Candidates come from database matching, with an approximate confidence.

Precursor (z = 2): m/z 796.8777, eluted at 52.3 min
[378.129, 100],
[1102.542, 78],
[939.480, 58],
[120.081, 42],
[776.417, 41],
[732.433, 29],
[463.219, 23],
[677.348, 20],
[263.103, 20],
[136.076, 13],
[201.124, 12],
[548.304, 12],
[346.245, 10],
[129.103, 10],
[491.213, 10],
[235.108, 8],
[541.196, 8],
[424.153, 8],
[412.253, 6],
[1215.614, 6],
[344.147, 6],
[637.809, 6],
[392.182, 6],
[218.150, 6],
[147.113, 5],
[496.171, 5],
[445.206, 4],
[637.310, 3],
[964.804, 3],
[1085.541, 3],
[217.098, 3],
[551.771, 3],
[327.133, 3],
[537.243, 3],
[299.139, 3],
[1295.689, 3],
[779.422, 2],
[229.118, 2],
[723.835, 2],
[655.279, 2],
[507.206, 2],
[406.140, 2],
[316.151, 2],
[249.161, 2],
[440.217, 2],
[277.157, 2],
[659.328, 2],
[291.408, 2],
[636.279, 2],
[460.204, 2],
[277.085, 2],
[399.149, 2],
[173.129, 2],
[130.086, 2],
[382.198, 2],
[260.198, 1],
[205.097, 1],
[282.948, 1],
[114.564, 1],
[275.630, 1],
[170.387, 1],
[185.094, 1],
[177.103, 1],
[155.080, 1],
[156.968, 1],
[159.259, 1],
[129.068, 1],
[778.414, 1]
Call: FDDIYYVESDKAK - 0.99
Modified residues: none
Calculated monoisotopic mass: 1591.7406 Da
Intensity explained: 81%
Bond coverage: 10 of 12
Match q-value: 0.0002
Precursor neutral mass: 1591.741 Da
Order not fixed by the main ion series: F1-D2, S9-D10
Peak identities: 120.081: imm. F, 129.103: y1-H2O, 130.086: y1-NH3, 136.076: imm. Y, 147.113: y1, 201.124: y2-NH3, 218.150: y2, 229.118: int DI, 235.108: a2, 249.161: int IY-CO, 263.103: b2, 277.157: int IY, 299.139: int YY-CO, 316.151: int VES, 327.133: int YY, 344.147: int DDI, 346.245: y3, 378.129: b3, 392.182: int DIY, 440.217: int IYY, 460.204: int ESDK, 463.219: a4, 491.213: b4, 507.206: int DDIY, 548.304: y5, 551.771: y9²⁺, 677.348: y6, 776.417: y7, 939.480: y8, 1102.542: y9, 1215.614: y10

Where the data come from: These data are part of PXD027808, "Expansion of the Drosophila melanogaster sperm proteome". The biological source of the sample is Drosophila melanogaster. Digestion was done with trypsin. These spectra were measured on Q Exactive.